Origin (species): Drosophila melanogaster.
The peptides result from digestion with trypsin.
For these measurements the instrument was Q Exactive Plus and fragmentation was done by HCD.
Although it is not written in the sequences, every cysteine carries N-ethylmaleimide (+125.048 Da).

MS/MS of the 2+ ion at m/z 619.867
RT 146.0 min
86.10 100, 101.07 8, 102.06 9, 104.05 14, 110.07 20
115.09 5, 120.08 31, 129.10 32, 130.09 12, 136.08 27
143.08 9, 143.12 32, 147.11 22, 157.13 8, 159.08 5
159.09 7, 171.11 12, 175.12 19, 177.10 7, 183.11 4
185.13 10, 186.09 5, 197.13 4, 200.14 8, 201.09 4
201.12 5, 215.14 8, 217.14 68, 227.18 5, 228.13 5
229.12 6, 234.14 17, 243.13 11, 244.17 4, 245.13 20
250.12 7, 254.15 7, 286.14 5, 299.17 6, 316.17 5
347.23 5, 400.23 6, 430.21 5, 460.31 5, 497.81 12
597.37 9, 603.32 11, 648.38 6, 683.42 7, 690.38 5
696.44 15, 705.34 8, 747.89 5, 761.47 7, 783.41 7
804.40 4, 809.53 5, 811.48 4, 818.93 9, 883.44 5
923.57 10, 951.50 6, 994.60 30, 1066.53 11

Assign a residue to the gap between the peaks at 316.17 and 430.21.
It works out to 114.04, which fits asparagine (N) (residue mass 114.04).

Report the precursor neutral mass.
M = (m/z − 1.00728) × 2 = 1237.719 Da.

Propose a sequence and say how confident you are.
MIANIVHLISK
Estimated confidence: 0.99

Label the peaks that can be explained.
immonium L/I 86.10, immonium M 104.05, immonium H 110.07, y1-H2O 129.10, y1-NH3 130.09, y1 147.11, IA-CO internal 157.13, IS-H2O internal 183.11, IA internal 185.13, AN internal 186.09, NI-CO internal 200.14, IS internal 201.12, a2 217.14, LI internal 227.18, NI internal 228.13, y2 234.14, b2 245.13, IAN internal 299.17, b3 316.17, y3 347.23, b4 430.21, y4 460.31, y9^2+ 497.81, y5 597.37, y6 696.44, y7 809.53, y8 923.57, y9 994.60

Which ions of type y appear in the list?
y1, y2, y3, y4, y5, y6, y7, y8 and y9.